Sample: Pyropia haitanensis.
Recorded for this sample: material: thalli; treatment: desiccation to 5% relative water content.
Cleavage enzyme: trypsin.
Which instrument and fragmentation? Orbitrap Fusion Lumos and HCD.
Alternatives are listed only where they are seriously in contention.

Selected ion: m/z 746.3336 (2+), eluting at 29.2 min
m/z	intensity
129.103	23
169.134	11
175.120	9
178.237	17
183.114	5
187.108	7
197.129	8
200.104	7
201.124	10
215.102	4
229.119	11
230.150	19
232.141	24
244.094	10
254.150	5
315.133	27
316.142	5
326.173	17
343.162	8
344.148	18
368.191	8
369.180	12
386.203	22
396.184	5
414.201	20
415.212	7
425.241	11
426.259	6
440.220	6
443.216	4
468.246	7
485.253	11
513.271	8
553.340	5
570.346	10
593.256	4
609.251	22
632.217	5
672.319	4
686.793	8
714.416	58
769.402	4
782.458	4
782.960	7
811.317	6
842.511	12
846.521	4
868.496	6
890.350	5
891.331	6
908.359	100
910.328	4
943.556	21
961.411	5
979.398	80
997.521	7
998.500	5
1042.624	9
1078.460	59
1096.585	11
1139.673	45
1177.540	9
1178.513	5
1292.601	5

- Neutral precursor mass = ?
  It comes to 1490.653 Da, via (m/z − 1.00728) × 2.

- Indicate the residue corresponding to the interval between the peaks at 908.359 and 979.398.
  Gap of 71.039 observed, consistent with residue mass 71.037 for alanine (A).

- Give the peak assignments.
  y1 175.12, internal DV-CO 187.11, b3 200.10, internal DV 215.10, y2 232.14, internal GAD 244.09, b4 315.13, internal GADV 343.16, a5 386.20, b5-H2O 396.18, b5 414.20, b6 513.27, y5 609.25, y7 811.32, y8-H2O 890.35, y8-NH3 891.33, y8 908.36, y9 979.40, y10 1078.46, y11 1177.54

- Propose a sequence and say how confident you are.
  #1 AGADVVAPSDMMDGR | 99%